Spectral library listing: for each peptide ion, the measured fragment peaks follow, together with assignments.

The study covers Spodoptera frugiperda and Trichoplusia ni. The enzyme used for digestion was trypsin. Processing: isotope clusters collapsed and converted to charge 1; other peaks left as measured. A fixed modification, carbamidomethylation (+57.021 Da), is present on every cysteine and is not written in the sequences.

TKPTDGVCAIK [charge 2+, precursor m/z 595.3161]
110.071 ... 0.082
115.087 ... 0.019
120.081 ... 0.080
129.102 ... 1.000 "y1-H2O+"
130.086 ... 0.068 "y1-NH3+"
133.043 ... 0.017 "imm. C(cam)"
136.076 ... 0.037
147.113 ... 0.106 "y1+"
155.081 ... 0.026
155.118 ... 0.018
169.097 ... 0.016
171.113 ... 0.049
175.119 ... 0.033
181.061 ... 0.016
185.128 ... 0.026
186.123 ... 0.027
195.113 ... 0.019
199.108 ... 0.036
204.080 ... 0.017
212.139 ... 0.060 "b2-H2O+"
215.048 ... 0.020
217.082 ... 0.055
226.119 ... 0.022
226.154 ... 0.020
230.150 ... 0.100 "b2+"
232.075 ... 0.066
240.134 ... 0.022
244.165 ... 0.020
245.077 ... 0.059
248.160 ... 0.018
249.098 ... 0.014
254.149 ... 0.022
260.197 ... 0.020 "y2+"
267.110 ... 0.021
278.152 ... 0.016
296.121 ... 0.016 "int. PTD-H2O"
314.134 ... 0.030 "int. PTD"
331.233 ... 0.014 "y3+"
345.160 ... 0.017 "int. CAI"
346.117 ... 0.016
371.155 ... 0.025 "int. PTDG"
442.230 ... 0.036 "int. KPTD"
470.224 ... 0.038 "int. PTDGV"
491.265 ... 0.074 "y4+"
501.306 ... 0.046
503.190 ... 0.016
601.331 ... 0.055
630.250 ... 0.019 "int. PTDGVC"
647.353 ... 0.069 "y6+"
673.295 ... 0.023
683.276 ... 0.021
701.286 ... 0.047
746.406 ... 0.032
762.381 ... 0.069 "y7+"
775.320 ... 0.020
786.370 ... 0.017
797.414 ... 0.056
814.374 ... 0.028
863.428 ... 0.088 "y8+"
873.413 ... 0.017
876.428 ... 0.031
942.471 ... 0.031 "y9-H2O+"
960.480 ... 0.292 "y9+"
973.478 ... 0.034
Conf.: confident, 99%

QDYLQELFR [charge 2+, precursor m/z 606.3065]
110.072 ... 0.042
116.071 ... 0.019
120.081 ... 0.148 "imm. F"
129.066 ... 0.023
129.102 ... 0.046
130.086 ... 0.025
136.076 ... 0.335 "imm. Y"
147.113 ... 0.041
154.097 ... 0.020
155.081 ... 0.022
155.118 ... 0.030
158.092 ... 0.033 "y1-NH3+"
166.086 ... 0.034
173.128 ... 0.021
175.119 ... 0.183 "y1+"
181.061 ... 0.049
183.113 ... 0.051
185.165 ... 0.204
187.144 ... 0.020
198.087 ... 0.105
199.181 ... 0.031
200.139 ... 0.754
201.123 ... 0.019
213.160 ... 0.202
214.118 ... 0.023
216.098 ... 0.030 "a2+"
226.082 ... 0.160 "b2-H2O+"
227.066 ... 0.045 "b2-NH3+"
227.175 ... 0.029
228.134 ... 1.000
233.165 ... 0.029
242.151 ... 0.032
244.093 ... 0.100 "b2+"
249.160 ... 0.034
258.108 ... 0.034
265.155 ... 0.068
282.181 ... 0.098
296.195 ... 0.027
305.160 ... 0.042 "y2-NH3+"
313.223 ... 0.083
322.187 ... 0.078 "y2+"
323.209 ... 0.071
324.189 ... 0.077
327.203 ... 0.036
341.218 ... 0.982
362.136 ... 0.025
371.191 ... 0.027 "int. LQE"
389.145 ... 0.057 "b3-H2O+"
390.128 ... 0.046 "b3-NH3+"
407.156 ... 0.052 "b3+"
435.272 ... 0.115 "y3+"
537.313 ... 0.051
546.301 ... 0.020 "y4-H2O+"
564.314 ... 0.172 "y4+"
674.360 ... 0.061 "y5-H2O+"
675.347 ... 0.111 "y5-NH3+"
692.373 ... 0.315 "y5+"
759.330 ... 0.025 "b6-H2O+"
764.297 ... 0.022
805.457 ... 0.179 "y6+"
968.520 ... 0.202 "y7+"
1049.428 ... 0.056
1083.548 ... 0.073 "y8+"
1193.595 ... 0.133
Conf.: confident, 99%